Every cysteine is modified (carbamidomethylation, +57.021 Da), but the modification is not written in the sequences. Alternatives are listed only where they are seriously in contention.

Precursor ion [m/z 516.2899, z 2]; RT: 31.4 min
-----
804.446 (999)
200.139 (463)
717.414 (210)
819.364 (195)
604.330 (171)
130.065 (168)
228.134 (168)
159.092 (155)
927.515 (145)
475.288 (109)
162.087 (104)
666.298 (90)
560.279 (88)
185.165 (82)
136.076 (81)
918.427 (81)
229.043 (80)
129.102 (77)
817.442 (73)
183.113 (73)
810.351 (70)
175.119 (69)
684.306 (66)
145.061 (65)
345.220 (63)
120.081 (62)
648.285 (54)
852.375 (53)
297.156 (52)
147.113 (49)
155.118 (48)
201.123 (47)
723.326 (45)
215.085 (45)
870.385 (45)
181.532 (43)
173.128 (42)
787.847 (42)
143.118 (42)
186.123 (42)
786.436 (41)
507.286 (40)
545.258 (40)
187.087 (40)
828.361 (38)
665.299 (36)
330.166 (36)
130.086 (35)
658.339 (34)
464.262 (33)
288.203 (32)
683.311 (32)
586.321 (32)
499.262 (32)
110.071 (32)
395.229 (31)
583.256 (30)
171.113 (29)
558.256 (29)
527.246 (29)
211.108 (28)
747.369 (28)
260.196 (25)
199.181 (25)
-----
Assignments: y7 = 804.446, a2 = 200.139, y6 = 717.414, y5 = 604.330, b2 = 228.134, y4 = 475.288, y1-H2O = 129.102, internal LS-H2O = 183.113, b3-H2O = 297.156, y1 = 147.113, internal LS = 201.123, internal LS-CO = 173.128, y7-H2O = 786.436, prec-H2O^2 = 507.286, internal SLE = 330.166, y1-NH3 = 130.086, y5-H2O = 586.321, b2-NH3 = 211.108, y2 = 260.196
Best candidate: NLSLESQIK
Posterior probability: 99%
Modified residues: none; Chemical formula: C44H78N12O16; Error: -0.6 ppm; Matched intensity: 50%; Bond coverage: 6 of 8

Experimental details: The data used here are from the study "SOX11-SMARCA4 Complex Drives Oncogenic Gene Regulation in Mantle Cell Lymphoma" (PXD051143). The sample originates from Homo sapiens. The sample: strain: JVM2; material: nuclear protein extract; genotype: BioID2-SOX11 fusion; treatment: doxycycline 0.1 ug/mL and biotin 50 uM; time: 24 h; extract: streptavidin pull-down of biotinylated proteins. The digest was prepared with trypsin. Spectra were recorded on Orbitrap Fusion Lumos using HCD fragmentation.